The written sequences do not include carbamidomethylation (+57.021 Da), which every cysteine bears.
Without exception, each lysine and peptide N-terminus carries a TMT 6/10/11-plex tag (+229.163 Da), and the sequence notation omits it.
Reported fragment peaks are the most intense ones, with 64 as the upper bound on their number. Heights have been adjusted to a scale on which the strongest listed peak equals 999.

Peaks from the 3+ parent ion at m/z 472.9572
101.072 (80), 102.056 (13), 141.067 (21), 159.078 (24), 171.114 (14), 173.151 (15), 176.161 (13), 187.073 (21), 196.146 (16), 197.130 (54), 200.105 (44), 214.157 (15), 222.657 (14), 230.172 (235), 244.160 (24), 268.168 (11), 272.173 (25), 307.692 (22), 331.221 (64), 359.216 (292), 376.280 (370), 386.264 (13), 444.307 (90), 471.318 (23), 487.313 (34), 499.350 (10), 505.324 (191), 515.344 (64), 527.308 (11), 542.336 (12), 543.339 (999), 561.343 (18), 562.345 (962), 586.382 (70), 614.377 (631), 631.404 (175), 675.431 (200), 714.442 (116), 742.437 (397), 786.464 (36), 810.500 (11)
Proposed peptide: EIAAQIGEK
Assignment confidence: 0.99
Next best: nothing close
PTMs: only the fixed ones | Formula: C57[13C]8H111N13[15N]2O19 | Calculated mass: 1415.8390 Da | Precursor error: +7.6 ppm | Organism: Desulfitobacterium hafniense | Neutral mass: 1415.850 Da | Residues whose order the peaks leave open: I2-A3
What each peak is:
101.072 80 imm Q
102.056 13 imm E
141.067 21 unknown
159.078 24 internal GE-CO
171.114 14 internal IG
173.151 15 unknown
176.161 13 unknown
187.073 21 internal GE
196.146 16 unknown
197.130 54 unknown
200.105 44 internal AQ
214.157 15 unknown
222.657 14 unknown
230.172 235 whole tag
244.160 24 y2-H2O^2+
268.168 11 unknown
272.173 25 unknown
307.692 22 unknown
331.221 64 a1
359.216 292 b1
376.280 370 y1
386.264 13 unknown
444.307 90 a2
471.318 23 unknown
487.313 34 y2-H2O
499.350 10 unknown
505.324 191 y2
515.344 64 a3
527.308 11 unknown
542.336 12 unknown
543.339 999 b3
561.343 18 unknown
562.345 962 y3
586.382 70 a4
614.377 631 b4
631.404 175 unknown
675.431 200 y4
714.442 116 a5
742.437 397 b5
786.464 36 y5-NH3
810.500 11 unknown

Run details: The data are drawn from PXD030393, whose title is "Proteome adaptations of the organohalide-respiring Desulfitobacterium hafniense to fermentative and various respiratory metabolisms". The sample under study is from Desulfitobacterium hafniense DCB-2. Sample conditions: strain: DCB-2; material: cells; extract: OFF-Gel peptide fraction; fraction: 02. The proteins had been digested by trypsin. Tandem mass spectra were obtained on Orbitrap Fusion Lumos by means of HCD fragmentation.